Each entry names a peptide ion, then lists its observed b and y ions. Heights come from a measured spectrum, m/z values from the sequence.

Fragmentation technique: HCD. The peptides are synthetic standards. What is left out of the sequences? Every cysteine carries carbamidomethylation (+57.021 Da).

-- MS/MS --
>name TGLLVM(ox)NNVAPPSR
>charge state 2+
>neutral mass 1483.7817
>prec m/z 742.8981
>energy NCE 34
peak_mz	intensity	label
159.08	6	b2
175.12	5	y1
262.15	2	y2
272.16	45	b3
359.20	9	y3
385.24	13	b4
456.26	100	y4
484.31	4	b5
527.29	30	y5
626.36	9	y6
740.40	7	y7
854.45	14	y8
1001.48	13	y9
1100.55	9	y10
1213.64	2	y11

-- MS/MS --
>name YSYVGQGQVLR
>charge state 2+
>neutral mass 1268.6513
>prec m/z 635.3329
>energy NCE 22
peak_mz	intensity	label
175.12	6	y1
251.10	12	b2
288.20	7	y2
387.27	5	y3
414.17	27	b3
428.75	3	y8++
510.29	43	y9++
513.23	23	b4
515.33	3	y4
553.80	6	y10++
570.26	3	b5
572.35	21	y5
698.31	5	b6
700.41	13	y6
757.43	100	y7
856.50	33	y8
883.39	2	b8
982.46	2	b9
1019.56	14	y9
1095.55	3	b10
1106.60	6	y10

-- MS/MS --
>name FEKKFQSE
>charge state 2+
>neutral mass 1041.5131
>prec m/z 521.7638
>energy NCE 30
peak_mz	intensity	label
148.06	22	y1
235.09	56	y2
277.12	56	b2
383.71	33	y6++
448.24	33	b7++
638.31	22	y5
766.41	100	y6
808.44	22	b6
895.45	33	y7

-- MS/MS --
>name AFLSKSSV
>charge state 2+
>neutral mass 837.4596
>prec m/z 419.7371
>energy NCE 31
peak_mz	intensity	label
118.09	16	y1
205.12	7	y2
219.11	59	b2
292.15	5	y3
384.22	3	y7++
420.25	50	y4
507.28	100	y5
620.36	85	y6
721.39	6	b7
767.43	5	y7

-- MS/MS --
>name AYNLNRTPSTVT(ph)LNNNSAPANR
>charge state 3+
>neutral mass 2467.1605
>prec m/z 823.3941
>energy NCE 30
peak_mz	intensity	label
175.12	9	y1
235.11	16	b2
289.16	6	y2
349.15	23	b3
360.20	6	y3
457.25	100	y4
528.29	36	y5
615.32	53	y6
729.36	43	y7
732.38	13	b6
833.43	38	b7
843.41	43	y8
946.95	7	y17++
957.45	70	y9
1017.51	13	b9
1060.52	8	y19++
1070.53	11	y10
1117.54	6	y20++
1118.56	19	b10
1217.63	22	b11

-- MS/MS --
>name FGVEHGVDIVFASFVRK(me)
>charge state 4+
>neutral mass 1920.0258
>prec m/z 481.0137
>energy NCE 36
peak_mz	intensity	label
161.13	11	y1
205.10	12	b2
282.19	8	y4++
285.64	2	b5++
304.17	3	b3
317.23	5	y2
325.70	21	y5++
361.22	22	y6++
416.30	13	y3
421.20	7	b8++
434.76	51	y7++
484.29	22	y8++
496.95	19	y13+++
539.96	2	y14+++
540.83	8	y9++
563.37	21	y4
570.27	3	b5
591.99	5	y16+++
598.35	8	y10++
627.29	5	b6
647.88	2	y11++
650.40	79	y5
676.39	21	y12++
721.44	91	y6
744.92	12	y13++
809.44	5	y14++
841.38	23	b8
868.50	100	y7
954.47	10	b9
967.57	25	y8
1053.54	6	b10
1080.66	4	y9
1195.68	5	y10
1351.77	6	y12

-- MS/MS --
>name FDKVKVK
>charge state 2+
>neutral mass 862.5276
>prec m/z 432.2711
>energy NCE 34
peak_mz	intensity	label
147.11	100	y1
246.18	48	y2
263.10	25	b2
301.22	24	y5++
358.74	40	y6++
374.28	48	y3
391.20	13	b3
473.34	74	y4
490.27	50	b4
601.44	66	y5
618.36	4	b5
716.47	78	y6

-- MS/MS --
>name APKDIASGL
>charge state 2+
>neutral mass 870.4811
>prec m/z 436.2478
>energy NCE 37
peak_mz	intensity	label
132.10	100	y1
169.10	13	b2
189.12	75	y2
276.16	12	y3
297.19	8	b3
342.19	3	b7++
347.19	1	y4
400.73	1	y8++
412.22	34	b4
525.30	25	b5
596.34	15	b6
683.37	6	b7
703.40	6	y7
740.39	8	b8
800.45	3	y8

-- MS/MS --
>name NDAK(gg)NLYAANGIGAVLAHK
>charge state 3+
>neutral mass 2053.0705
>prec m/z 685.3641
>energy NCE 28
peak_mz	intensity	label
147.11	12	y1
230.08	16	b2
284.17	10	y2
301.11	8	b3
348.21	4	y7++
355.21	10	y3
433.27	3	y9++
468.29	10	y4
490.29	4	y10++
502.74	10	b8++
525.81	4	y11++
543.25	5	b4
561.32	9	y12++
567.36	10	y5
623.79	11	b11++
638.40	12	y6
642.86	4	y13++
680.34	7	b12++
695.42	100	y7
756.42	15	y15++
770.38	13	b6
808.50	13	y8
865.53	28	y9
877.49	14	y16++
913.01	7	y17++
933.44	8	b7
979.57	21	y10
1004.48	8	b8
1050.61	10	y11
1075.52	8	b9
1121.64	10	y12
1246.58	8	b11

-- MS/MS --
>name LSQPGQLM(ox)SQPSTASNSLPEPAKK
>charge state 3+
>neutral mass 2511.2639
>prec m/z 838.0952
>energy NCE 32
peak_mz	intensity	label
147.11	6	y1
201.12	8	b2
275.21	8	y2
329.18	8	b3
335.20	4	y6++
391.74	1	y7++
443.30	60	y4
483.26	3	b5
492.28	2	y9++
535.80	4	y10++
571.31	3	y11++
572.34	3	y5
611.31	7	b6
621.84	3	y12++
669.39	100	y6
713.88	29	y14++
782.48	14	y7
821.43	6	y16++
869.51	14	y8
871.43	3	b8
894.94	8	y17++
951.49	9	y18++
958.47	2	b9
983.55	13	y9
1015.51	2	y19++
1044.03	5	y20++
1070.58	23	y10
1086.52	6	b10
1092.55	73	y21++
1141.62	14	y11
1183.58	1	b11
1242.67	8	y12
1329.70	5	y13
1426.75	46	y14
1554.81	2	y15
1641.84	5	y16
1788.88	1	y17

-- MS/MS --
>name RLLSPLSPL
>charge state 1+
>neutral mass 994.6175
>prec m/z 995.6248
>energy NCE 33
peak_mz	intensity	label
229.15	100	y2
270.19	43	b2
316.19	52	y3
383.28	34	b3
470.31	90	b4
526.32	94	y5
767.48	67	b7
864.53	42	b8

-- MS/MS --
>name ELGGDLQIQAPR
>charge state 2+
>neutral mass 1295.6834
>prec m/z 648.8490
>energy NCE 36
peak_mz	intensity	label
175.12	15	y1
243.13	10	b2
272.17	47	y2
343.21	46	y3
357.18	4	b4
471.27	61	y4
472.20	3	b5
584.35	82	y5
712.41	77	y6
825.49	54	y7
940.52	17	y8
997.54	19	y9
1054.56	100	y10
1167.65	1	y11